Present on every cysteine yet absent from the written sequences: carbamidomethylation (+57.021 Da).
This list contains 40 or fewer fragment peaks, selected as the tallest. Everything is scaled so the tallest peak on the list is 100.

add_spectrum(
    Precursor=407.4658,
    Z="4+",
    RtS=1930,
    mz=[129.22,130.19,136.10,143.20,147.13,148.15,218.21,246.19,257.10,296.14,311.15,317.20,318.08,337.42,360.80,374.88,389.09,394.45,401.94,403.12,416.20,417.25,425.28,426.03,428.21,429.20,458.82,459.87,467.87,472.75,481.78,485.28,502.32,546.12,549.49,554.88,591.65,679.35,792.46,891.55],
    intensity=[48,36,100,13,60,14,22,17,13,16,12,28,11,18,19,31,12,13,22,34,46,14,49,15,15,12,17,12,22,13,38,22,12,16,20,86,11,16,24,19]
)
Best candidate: TGHAMLHTLYGQAVK
Confidence: 0.99
Molecular formula: C72H115N21O20S | Monoisotopic mass: 1625.8348 Da | Error: -0.4 ppm | Explained intensity: 53% | Backbone bonds with an ion: 9 of 14
Assigned peaks: 136.10 -> imm(Y); 147.13 -> y(1); 425.28 -> b(8)++; 129.22 -> y(1)-H2O; 416.20 -> b(8)-H2O++; 481.78 -> b(9)++; 403.12 -> precursor-H2O++++; 374.88 -> b(7)++; 317.20 -> y(3); 485.28 -> y(5)-NH3; 246.19 -> y(2); 296.14 -> b(3); 428.21 -> y(4)-NH3; 472.75 -> b(9)-H2O++; 502.32 -> y(5); 591.65 -> b(11)++

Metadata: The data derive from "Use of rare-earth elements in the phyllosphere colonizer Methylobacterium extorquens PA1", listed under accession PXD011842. This sample is of Methylorubrum extorquens PA1 origin. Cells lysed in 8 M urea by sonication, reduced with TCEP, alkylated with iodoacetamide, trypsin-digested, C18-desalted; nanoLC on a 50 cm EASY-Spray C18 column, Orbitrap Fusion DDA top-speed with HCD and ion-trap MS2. The sample: strain: PA1; material: bacterial cells. Proteins were subjected to digestion with trypsin. The fragmentation method was HCD, and the measurements were made on Orbitrap Fusion. Fragments were measured at unit resolution, so match them within 0.5 m/z.